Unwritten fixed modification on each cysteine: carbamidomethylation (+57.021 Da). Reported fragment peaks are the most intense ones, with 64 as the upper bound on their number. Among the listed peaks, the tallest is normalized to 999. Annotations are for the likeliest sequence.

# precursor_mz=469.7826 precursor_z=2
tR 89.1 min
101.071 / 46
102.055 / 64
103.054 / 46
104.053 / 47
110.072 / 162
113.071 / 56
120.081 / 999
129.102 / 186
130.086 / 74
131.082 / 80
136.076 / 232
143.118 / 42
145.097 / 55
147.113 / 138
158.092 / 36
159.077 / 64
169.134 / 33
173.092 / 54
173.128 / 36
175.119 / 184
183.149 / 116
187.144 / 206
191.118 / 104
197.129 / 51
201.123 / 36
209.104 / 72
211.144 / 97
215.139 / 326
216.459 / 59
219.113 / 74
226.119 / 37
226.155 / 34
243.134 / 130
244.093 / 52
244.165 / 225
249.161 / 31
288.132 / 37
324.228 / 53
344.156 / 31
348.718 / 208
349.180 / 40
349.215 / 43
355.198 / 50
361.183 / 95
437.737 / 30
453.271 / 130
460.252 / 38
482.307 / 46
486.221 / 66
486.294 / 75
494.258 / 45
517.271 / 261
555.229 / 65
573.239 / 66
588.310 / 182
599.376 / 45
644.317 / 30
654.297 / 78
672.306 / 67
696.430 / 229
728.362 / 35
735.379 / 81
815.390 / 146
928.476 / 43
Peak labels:
| m/z | ion |
|---|---|
| 102.055 | imm E |
| 129.102 | y1-18 |
| 130.086 | y1-17 |
| 147.113 | y1 |
| 215.139 | a2 |
| 226.155 | y2-18 |
| 243.134 | b2 |
| 244.165 | y2 |
| 324.228 | PLL internal |
| 348.718 | y6^2 |
| 355.198 | y3-18 |
| 453.271 | b4 |
| 486.294 | y4 |
| 599.376 | y5 |
| 696.430 | y6 |
Assignment: LEPLLEPK
Confidence: very strong, 99%
Modifications: none; Molecular formula: C44H75N9O13; Calculated mass: 937.5484 Da; Mass error: +2.4 ppm; Intensity explained: 30%; Organism: Homo sapiens; Residues the ladder does not order: L1-E2, L5-E6

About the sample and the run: Taxon: Homo sapiens. Sample conditions: material: brain tissue; clinical group: idiopathic Parkinson's disease. Protease: trypsin. Setup: Q Exactive HF, HCD.